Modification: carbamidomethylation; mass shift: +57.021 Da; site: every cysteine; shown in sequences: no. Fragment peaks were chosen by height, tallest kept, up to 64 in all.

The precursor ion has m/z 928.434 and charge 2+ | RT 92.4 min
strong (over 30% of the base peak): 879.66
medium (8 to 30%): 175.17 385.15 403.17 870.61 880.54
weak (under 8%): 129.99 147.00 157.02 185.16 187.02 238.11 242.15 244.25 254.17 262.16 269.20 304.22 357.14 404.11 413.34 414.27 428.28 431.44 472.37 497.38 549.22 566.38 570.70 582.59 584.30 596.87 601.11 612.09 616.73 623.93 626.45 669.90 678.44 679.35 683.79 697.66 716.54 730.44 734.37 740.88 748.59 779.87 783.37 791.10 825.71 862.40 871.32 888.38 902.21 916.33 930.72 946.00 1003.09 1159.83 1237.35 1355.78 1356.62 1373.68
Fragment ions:
| m/z | ion |
|---|---|
| 175.17 | y1 |
| 242.15 | a2 |
| 304.22 | y2 |
| 357.14 | a3 |
| 385.15 | b3 |
| 403.17 | y3 |
| 404.11 | y3 iso1 |
| 472.37 | b4 |
| 584.30 | b5-17 |
| 730.44 | b6 |
| 879.66 | parent-98(2+) |
| 1355.78 | b12-98 |
| 1356.62 | b12-98 iso1 |
| 1373.68 | y12-98 |
Interpretation: RIDSEEISLS(ph)QDVER - low, 55%; else RIDSEEIS(ph)LSQDVER - low, 45%
Protein: Regulator of Ty1 transposition protein 107 (RTT107, P38850)
Residues: 797-811
Taxon: Saccharomyces cerevisiae

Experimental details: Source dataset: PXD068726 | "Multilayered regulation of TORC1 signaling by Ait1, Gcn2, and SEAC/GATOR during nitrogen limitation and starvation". The sample derives from Saccharomyces cerevisiae. The study examines how the TORC1 regulators Ait1, Gcn2 and SEAC/GATOR tune TORC1 signalling in budding yeast as cells shift from glutamine to proline medium and then to complete nitrogen starvation. Phosphoproteomics, with total protein measured from the enrichment flow-through, is compared across mutant strains and nitrogen conditions. Digest: trypsin. Measured on Orbitrap Fusion Lumos. Expect fragment mass errors of up to 0.5 m/z.